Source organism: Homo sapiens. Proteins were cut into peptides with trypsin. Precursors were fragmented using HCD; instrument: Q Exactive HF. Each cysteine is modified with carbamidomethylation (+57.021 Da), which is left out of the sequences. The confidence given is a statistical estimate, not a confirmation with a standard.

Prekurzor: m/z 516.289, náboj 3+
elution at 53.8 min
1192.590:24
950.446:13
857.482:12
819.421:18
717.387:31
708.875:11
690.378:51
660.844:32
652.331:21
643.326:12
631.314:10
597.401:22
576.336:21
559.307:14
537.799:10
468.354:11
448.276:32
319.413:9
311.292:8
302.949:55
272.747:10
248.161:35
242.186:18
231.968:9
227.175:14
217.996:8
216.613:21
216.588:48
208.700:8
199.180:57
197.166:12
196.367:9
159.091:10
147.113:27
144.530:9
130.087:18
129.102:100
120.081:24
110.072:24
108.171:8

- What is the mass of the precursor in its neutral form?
  M = (m/z − 1.00728) × 3 = 1545.845 Da.

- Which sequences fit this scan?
  * LLKLEMENQSLTK (0.99)

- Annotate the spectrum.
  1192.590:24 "y10"
950.446:13 "?"
857.482:12 "b7"
819.421:18 "y7"
717.387:31 "y12^2"
708.875:11 "y12-NH3^2"
690.378:51 "y6"
660.844:32 "y11^2"
652.331:21 "y11-NH3^2"
643.326:12 "?"
631.314:10 "?"
597.401:22 "b5"
576.336:21 "y5"
559.307:14 "y5-NH3"
537.799:10 "?"
468.354:11 "b4"
448.276:32 "y4"
319.413:9 "?"
311.292:8 "?"
302.949:55 "?"
272.747:10 "?"
248.161:35 "y2"
242.186:18 "int LK"
231.968:9 "?"
227.175:14 "b2"
217.996:8 "?"
216.613:21 "?"
216.588:48 "?"
208.700:8 "?"
199.180:57 "a2"
197.166:12 "?"
196.367:9 "?"
159.091:10 "?"
147.113:27 "y1"
144.530:9 "?"
130.087:18 "y1-NH3"
129.102:100 "y1-H2O"
120.081:24 "?"
110.072:24 "?"
108.171:8 "?"

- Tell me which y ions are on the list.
  y1, y2, y4, y5, y6, y7, y10, y11 and y12.

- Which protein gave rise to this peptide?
  Girdin (CCDC88A, Q3V6T2), residues 462 to 474.

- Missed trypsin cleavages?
  1, after K3.

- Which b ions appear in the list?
  b2, b4, b5 and b7.